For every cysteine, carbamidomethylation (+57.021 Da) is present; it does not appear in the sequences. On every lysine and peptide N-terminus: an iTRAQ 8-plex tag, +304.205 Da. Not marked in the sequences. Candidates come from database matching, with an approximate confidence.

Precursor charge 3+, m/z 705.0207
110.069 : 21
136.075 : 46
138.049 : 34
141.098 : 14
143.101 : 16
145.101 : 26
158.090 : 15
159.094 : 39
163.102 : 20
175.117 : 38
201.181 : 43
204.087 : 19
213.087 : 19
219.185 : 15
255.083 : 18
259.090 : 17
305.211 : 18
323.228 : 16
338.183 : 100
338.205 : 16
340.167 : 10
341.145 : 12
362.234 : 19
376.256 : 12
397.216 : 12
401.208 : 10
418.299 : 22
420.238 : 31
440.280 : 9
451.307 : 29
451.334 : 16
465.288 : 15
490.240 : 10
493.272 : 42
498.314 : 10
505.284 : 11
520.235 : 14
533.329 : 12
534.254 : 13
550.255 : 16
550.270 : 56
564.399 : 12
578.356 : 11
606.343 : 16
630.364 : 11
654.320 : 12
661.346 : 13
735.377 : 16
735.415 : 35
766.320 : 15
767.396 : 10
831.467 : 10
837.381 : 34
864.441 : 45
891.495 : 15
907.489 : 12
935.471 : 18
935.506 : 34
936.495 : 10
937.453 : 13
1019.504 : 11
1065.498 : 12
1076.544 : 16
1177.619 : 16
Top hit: GMIEEALEVATDPDYR
Probability: 0.99
Modifications: only the fixed ones
Formula: C84[13C]7H145N22[15N]O32S
Precursor error: +2.4 ppm
Intensity explained: 37%
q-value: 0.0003
Protein: Coatomer subunit beta' (Ahy_A07g037365, A0A445CII9)
Precursor neutral mass: 2112.040 Da
Order taken from the database: I3-E4, A10-D12, P13-D14
Assigned peaks:
- 338.18: y2
- 136.08: Imm-Y
- 864.44: b5
- 493.27: b2
- 175.12: y1
- 735.42: b4
- 837.38: y7
- 362.23: b1
- 305.21: intact tag
- 935.47: b6
- 550.26: y4
- 1177.62: b8
- 465.29: a2
- 158.09: y1-NH3
- 907.49: a6
- 1065.50: y9
- 578.36: a3

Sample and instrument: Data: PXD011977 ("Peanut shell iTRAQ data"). Sample organism: Arachis hypogaea. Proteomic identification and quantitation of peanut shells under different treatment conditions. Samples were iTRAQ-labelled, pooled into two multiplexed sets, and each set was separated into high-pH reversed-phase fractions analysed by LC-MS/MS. The sample: run type: fraction series; material: shell; extract: high-pH reversed-phase peptide fraction; itraq channels: mixed treatment conditions. The protein sample was treated with trypsin for digestion. Mass spectrometer: TripleTOF 5600.